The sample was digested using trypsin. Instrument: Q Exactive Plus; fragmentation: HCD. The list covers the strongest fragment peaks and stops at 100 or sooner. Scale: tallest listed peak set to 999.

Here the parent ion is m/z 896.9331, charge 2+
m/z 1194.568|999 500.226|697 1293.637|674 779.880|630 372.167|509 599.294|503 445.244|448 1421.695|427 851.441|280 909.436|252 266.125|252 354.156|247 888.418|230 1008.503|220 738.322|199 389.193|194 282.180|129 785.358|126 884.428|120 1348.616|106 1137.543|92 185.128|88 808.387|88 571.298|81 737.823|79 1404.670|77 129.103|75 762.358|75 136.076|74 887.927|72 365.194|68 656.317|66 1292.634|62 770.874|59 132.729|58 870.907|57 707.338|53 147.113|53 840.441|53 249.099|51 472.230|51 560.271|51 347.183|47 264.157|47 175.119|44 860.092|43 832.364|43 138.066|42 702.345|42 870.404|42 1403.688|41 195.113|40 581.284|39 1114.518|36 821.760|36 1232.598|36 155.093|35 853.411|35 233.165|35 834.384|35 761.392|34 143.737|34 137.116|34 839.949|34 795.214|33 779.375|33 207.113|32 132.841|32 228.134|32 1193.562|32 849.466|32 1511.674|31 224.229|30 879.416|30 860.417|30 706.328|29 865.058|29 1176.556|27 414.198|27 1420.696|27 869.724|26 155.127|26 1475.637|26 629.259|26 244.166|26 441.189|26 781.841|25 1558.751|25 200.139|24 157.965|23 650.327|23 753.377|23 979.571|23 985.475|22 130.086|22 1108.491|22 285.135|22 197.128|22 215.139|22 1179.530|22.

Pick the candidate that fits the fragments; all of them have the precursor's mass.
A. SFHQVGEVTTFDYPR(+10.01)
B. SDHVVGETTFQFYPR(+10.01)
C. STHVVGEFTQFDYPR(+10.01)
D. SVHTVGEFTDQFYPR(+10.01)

Select A (SFHQVGEVTTFDYPR(+10.01)).

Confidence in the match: 99%
Fragment ions:
Imm-Y: 136.076
y1: 185.128
int(QV-28): 200.139
a2: 207.113
int(QV): 228.134
int(HQ): 266.125
y2: 282.180
int(FH): 285.135
b3-18: 354.156
int(HQV): 365.194
b3: 372.167
int(QVGE): 414.198
y3: 445.244
a4: 472.230
b4: 500.226
y4: 560.271
a5: 571.298
b5-18: 581.284
b5: 599.294
b6: 656.317
y12-18(2+): 702.345
y5: 707.338
y13-18(2+): 770.874
y13(2+): 779.880
b7: 785.358
y6: 808.387
y14(2+): 853.411
b8: 884.428
p-18(2+): 887.927
p-17(2+): 888.418
y7: 909.436
b9: 985.475
y8: 1008.503
y9: 1137.543
y10-18: 1176.556
y10: 1194.568
y11: 1293.637
b12: 1348.616
y12-18: 1403.688
y12-17: 1404.670
y12: 1421.695
b13: 1511.674
y13: 1558.751